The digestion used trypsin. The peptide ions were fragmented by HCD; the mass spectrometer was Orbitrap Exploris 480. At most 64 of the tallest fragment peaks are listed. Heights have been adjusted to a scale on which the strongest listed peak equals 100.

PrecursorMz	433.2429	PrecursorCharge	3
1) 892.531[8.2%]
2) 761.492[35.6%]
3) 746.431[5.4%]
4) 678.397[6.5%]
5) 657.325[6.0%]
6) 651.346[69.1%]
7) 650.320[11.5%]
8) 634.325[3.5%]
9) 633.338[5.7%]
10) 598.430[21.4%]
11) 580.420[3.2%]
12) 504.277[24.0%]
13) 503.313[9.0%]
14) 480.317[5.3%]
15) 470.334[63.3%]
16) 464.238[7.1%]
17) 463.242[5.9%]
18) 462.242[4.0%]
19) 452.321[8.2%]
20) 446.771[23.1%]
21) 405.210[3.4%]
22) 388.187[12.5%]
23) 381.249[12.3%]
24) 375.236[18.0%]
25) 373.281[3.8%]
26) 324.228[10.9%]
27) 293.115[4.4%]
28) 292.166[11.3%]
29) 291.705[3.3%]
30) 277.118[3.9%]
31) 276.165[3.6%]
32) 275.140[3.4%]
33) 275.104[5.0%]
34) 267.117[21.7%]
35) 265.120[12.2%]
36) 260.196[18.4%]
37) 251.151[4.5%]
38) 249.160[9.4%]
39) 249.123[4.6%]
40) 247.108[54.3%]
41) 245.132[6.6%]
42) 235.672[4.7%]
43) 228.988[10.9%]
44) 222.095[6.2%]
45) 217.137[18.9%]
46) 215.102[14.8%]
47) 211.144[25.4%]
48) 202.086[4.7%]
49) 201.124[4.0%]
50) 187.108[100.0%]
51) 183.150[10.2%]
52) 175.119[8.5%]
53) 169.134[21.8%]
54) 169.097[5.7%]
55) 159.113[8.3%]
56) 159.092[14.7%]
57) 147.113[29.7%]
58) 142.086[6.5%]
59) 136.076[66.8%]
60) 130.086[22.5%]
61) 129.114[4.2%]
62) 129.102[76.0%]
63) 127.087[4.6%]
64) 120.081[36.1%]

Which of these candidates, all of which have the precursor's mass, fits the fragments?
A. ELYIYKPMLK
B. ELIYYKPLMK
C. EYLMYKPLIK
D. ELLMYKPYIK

It is C, EYLMYKPLIK. Looking at matched b and y ions, we get 4 for A, 1 for B, 12 for C and 3 for D.

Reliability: very likely
Marked peaks:
* 129.102 = y1-H2O
* 130.086 = y1-NH3
* 136.076 = Y immonium
* 147.113 = y1
* 235.672 = y4^2+
* 260.196 = y2
* 265.120 = a2
* 275.104 = b2-H2O
* 293.115 = b2
* 324.228 = int(PLI)
* 373.281 = y3
* 381.249 = y6^2+
* 388.187 = b3-H2O
* 446.771 = y7^2+
* 452.321 = y4-H2O
* 470.334 = y4
* 503.313 = y8^2+
* 598.430 = y5
* 761.492 = y6
* 892.531 = y7